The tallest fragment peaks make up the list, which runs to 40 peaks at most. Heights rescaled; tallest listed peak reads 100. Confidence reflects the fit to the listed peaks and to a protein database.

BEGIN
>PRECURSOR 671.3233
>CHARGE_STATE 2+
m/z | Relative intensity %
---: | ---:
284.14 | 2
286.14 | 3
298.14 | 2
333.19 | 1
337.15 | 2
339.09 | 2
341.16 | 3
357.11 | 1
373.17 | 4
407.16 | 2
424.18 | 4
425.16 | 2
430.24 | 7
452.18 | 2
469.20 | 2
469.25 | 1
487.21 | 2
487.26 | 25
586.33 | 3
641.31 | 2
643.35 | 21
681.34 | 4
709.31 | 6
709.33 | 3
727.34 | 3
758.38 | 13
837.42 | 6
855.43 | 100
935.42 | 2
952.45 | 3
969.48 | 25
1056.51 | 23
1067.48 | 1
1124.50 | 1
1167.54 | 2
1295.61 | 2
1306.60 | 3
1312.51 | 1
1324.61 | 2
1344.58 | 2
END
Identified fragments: {"333.19": "y2 +WK", "430.24": "y3 +P", "487.26": "y4 +G", "586.33": "y5 +V", "643.35": "y6 +G", "758.38": "y7 +D", "855.43": "y8 +P", "969.48": "y9 +N", "1056.51": "y10 +S", "286.14": "b3 +GDL", "373.17": "b4 +S", "837.42": "y8-H2O", "952.45": "y9-NH3", "469.20": "b5-H2O", "341.16": "internal GPW"}
Match: GDLSNPDGVGPWK 99%
Mods: none | Molecular formula: C59H88N16O20 | Error: -3.0 ppm | Matched intensity: 81% | Cleavages seen: 9 of 12 | Taxon: Mus musculus | Observed mass: 1340.632 Da | Residues whose order the peaks leave open: G1-L3, W12-K13

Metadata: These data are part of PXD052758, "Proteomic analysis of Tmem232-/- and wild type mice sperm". The sample material stems from Mus musculus. The digesting enzyme was trypsin. Spectrometer: timsTOF Pro. Charge deconvolution was applied to those fragments whose charge was readable.